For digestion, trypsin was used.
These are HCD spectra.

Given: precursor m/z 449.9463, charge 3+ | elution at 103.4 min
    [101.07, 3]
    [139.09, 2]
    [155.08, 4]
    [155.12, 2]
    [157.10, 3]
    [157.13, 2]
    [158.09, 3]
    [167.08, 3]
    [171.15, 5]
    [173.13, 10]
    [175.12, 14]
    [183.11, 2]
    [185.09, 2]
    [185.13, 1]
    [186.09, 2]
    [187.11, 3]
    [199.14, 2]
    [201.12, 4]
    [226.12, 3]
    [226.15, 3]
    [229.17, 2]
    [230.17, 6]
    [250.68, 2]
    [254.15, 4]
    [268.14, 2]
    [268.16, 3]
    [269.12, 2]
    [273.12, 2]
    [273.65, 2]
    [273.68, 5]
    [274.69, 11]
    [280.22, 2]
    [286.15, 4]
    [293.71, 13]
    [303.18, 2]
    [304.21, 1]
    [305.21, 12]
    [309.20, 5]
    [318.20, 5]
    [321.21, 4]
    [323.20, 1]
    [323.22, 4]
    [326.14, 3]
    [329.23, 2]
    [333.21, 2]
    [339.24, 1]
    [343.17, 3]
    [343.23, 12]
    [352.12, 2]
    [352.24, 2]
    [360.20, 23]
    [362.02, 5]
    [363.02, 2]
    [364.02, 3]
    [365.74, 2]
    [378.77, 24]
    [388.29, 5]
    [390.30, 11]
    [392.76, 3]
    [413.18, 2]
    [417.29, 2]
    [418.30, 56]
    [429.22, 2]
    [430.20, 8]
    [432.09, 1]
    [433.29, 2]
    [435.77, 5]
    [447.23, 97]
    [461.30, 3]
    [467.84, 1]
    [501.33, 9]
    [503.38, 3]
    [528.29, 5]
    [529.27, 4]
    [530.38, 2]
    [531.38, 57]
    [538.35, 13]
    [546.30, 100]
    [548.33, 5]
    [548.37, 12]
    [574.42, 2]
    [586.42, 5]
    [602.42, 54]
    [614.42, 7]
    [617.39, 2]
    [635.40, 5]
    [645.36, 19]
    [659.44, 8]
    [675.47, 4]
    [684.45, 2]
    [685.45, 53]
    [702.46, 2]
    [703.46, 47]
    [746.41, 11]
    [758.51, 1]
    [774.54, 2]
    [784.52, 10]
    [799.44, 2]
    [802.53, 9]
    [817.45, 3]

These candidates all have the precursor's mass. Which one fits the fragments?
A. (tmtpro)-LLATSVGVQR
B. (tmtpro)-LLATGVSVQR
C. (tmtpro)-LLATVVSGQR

(C)

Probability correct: 0.99
Annotation: 175.12 = y1, 303.18 = y2, 360.20 = y3, 447.23 = y4, 546.30 = y5, 273.65 = y5(2+), 645.36 = y6, 746.41 = y7, 817.45 = y8, 418.30 = b1, 531.38 = b2, 602.42 = b3, 703.46 = b4, 802.53 = b5, 158.09 = y1-17, 286.15 = y2-17, 343.17 = y3-17, 429.22 = y4-18, 430.20 = y4-17, 528.29 = y5-18, 529.27 = y5-17, 799.44 = y8-18, 685.45 = b4-18, 784.52 = b5-18, 390.30 = a1, 503.38 = a2, 574.42 = a3, 675.47 = a4, 774.54 = a5, 157.13 = int LA-28, 171.15 = int VV-28, 173.13 = int TV-28, 183.11 = int TV-18, 185.13 = int LA, 186.09 = int GQ, 187.11 = int VS, 199.14 = int VV, 201.12 = int TV, 273.12 = int SGQ, 101.07 = immonium Q, 305.21 = whole tag